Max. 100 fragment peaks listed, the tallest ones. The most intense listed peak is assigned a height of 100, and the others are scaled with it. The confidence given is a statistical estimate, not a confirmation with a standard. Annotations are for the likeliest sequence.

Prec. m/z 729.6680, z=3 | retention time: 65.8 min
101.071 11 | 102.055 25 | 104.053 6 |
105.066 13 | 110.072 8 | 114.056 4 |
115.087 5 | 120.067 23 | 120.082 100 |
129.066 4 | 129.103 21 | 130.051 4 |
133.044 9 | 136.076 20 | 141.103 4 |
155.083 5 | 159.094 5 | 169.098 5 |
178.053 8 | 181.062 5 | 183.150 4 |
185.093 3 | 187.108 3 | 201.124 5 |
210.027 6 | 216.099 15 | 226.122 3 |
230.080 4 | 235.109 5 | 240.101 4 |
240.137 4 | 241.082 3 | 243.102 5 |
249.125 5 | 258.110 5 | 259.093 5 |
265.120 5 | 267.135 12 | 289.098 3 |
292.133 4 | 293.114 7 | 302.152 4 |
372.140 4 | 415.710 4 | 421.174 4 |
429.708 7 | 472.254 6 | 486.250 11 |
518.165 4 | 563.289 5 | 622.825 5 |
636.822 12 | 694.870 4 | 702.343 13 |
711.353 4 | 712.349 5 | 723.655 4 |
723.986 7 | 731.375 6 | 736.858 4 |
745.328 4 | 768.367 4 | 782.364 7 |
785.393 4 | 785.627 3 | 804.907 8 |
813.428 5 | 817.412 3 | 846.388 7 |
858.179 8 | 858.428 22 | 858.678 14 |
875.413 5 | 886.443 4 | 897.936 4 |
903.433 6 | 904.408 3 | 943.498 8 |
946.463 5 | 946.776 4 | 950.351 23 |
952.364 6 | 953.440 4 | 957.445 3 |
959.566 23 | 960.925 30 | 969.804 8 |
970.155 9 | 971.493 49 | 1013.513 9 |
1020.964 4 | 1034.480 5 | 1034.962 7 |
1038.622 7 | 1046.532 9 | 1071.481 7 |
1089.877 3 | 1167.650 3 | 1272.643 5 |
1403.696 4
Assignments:
120.067,y1 +T
267.135,y2 +F
745.328,b6
429.708,b7++ +I
971.493,b8 +I
486.250,b8++
563.289,b10++ +PG
1272.643,b11 +F
636.822,b11++
702.343,b12++ +M
782.364,b13++ +C[Carbamidomethyl]
846.388,b14++ +Q
960.925,b17++ +GGD
102.055,y1-H2O
249.125,y2-H2O
421.174,y4-H2O
943.498,a8
723.655,prec-H2O+++
723.986,prec-NH3+++
155.083,internal-PG
230.080,internal-GGD
289.098,internal-C[Carbamidomethyl]Q
302.152,internal-PGF
101.071,imm Q
104.053,imm M
110.072,imm H
120.082,imm F
133.044,imm C(cam)
Possible identities:
#1 GSC[Carbamidomethyl]FHRIIPGFMC[Carbamidomethyl]QGGDFT [99%]
Calculated monoisotopic mass: 2185.9496 Da
Error: +14.9 ppm
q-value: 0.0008
Observed mass: 2185.982 Da
Residues the ladder does not order: G1-R6, P9-G10, G15-D17

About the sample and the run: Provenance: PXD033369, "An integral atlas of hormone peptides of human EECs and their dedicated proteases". The sample under study is from Homo sapiens. Recorded for this sample: genotype: PCSK1 knockout. Cleavage enzyme: trypsin. Instrument | Orbitrap Exploris 480.